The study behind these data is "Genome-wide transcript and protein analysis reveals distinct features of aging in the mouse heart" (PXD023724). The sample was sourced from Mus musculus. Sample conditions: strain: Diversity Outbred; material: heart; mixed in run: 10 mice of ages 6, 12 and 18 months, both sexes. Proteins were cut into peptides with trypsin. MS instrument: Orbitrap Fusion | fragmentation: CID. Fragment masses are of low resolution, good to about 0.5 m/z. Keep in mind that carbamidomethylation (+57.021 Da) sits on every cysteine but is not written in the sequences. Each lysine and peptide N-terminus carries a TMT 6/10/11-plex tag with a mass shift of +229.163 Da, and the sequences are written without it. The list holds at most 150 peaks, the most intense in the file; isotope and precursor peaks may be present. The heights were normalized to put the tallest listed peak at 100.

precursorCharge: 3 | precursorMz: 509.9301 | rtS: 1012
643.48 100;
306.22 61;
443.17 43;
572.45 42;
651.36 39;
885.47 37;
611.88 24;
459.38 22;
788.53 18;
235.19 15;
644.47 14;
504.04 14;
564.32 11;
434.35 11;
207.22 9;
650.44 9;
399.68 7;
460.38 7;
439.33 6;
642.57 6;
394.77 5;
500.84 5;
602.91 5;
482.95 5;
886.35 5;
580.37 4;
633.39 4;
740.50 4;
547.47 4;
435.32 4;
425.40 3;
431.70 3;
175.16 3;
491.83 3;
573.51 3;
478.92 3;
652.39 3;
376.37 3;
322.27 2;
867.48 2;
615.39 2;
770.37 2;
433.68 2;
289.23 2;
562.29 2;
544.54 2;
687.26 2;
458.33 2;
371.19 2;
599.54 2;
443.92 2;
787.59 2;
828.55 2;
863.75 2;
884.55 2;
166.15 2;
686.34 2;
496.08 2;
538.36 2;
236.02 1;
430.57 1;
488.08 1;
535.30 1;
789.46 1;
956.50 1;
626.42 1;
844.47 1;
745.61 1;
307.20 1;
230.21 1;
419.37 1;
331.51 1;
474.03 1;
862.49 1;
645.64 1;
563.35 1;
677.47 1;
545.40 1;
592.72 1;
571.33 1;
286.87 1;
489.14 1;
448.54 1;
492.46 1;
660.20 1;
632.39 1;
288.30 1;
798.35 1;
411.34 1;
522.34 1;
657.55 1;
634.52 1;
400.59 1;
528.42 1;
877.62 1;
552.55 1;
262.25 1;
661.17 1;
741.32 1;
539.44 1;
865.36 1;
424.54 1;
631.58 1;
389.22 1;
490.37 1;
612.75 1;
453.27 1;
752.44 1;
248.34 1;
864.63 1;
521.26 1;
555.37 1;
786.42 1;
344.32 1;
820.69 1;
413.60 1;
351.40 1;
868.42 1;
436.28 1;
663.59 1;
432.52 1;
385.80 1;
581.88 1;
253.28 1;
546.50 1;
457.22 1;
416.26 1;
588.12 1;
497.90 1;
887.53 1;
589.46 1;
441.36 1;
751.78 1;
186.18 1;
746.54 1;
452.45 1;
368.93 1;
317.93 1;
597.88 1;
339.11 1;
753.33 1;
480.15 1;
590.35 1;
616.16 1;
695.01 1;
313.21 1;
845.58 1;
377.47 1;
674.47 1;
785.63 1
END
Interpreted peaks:
- y1, 175.16
- y2, 306.22
- y4, 564.32
- y5, 651.36
- y6, 788.53
- y6++, 394.77
- y7, 885.47
- y7++, 443.17
- y8++, 478.92
- b2, 459.38
- b3, 572.45
- b4, 643.48
- b5, 740.50
- b6++, 439.33
- b7++, 482.95
- b8++, 547.47
- b9++, 611.88
- y2-NH3, 289.23
- y6-H2O, 770.37
- y7-H2O, 867.48
- y7-H2O++, 434.35
- b9-H2O++, 602.91
- parent-H2O+++, 504.04
- b2 iso1, 460.38
- b3 iso1, 573.51
- b4 iso1, 644.47
- y5 iso1, 652.39
- b5 iso1, 741.32
- y6 iso1, 789.46
- y7-H2O iso1, 868.42
- y7 iso1, 886.35
ID: TQLAPHSEQ(deam)MR
How sure: 98%
Share of listed intensity explained: 74%; Backbone bonds with an ion: 9 of 10; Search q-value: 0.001; Residues whose order the peaks leave open: T1-Q2